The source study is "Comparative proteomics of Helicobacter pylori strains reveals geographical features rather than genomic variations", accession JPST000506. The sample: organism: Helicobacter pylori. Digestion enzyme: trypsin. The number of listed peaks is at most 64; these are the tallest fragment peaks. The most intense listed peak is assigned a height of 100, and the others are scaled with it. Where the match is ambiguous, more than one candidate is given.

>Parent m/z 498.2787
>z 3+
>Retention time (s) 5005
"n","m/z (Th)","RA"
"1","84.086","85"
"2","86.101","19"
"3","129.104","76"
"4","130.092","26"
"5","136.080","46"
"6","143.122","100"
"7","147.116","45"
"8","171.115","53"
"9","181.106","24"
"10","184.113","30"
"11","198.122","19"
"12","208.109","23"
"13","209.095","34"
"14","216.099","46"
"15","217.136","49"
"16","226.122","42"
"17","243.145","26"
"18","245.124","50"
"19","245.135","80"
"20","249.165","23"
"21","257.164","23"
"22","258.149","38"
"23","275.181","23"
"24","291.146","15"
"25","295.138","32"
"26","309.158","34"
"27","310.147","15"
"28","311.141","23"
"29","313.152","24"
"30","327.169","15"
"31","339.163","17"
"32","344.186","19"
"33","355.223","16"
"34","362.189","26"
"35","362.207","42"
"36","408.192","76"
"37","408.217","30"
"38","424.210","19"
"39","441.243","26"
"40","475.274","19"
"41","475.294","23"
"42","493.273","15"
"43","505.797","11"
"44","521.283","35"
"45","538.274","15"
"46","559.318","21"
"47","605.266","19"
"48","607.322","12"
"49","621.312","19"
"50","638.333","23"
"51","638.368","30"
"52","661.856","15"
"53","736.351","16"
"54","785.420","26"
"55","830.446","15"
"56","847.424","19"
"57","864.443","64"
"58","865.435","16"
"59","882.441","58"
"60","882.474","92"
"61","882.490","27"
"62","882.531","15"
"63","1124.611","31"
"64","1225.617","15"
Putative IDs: {"AVPTNKPFYLSQK": 0.99}
Monoisotopic mass: 1491.8086 Da
Matched intensity: 26%
Bonds covered: 8 of 12
Precursor neutral mass: 1491.814 Da
Residues the ladder does not order: A1-V2, P3-T4, F8-Y9, S11-Q12
Identified fragments:
y1+ +K 147.116
y3+ +SQ 362.207
y4+ +L 475.294
y6+ +FY 785.420
y7+ +P 882.474
y8++ +K 505.797
y9+ +N 1124.611
y11++ +PT 661.856
b2+ +AV 171.115
y1-H2O+ 129.104
y2-H2O+ 257.164
y2-NH3+ 258.149
y3-H2O+ 344.186
y5-NH3+ 621.312
y7-NH3+ 865.435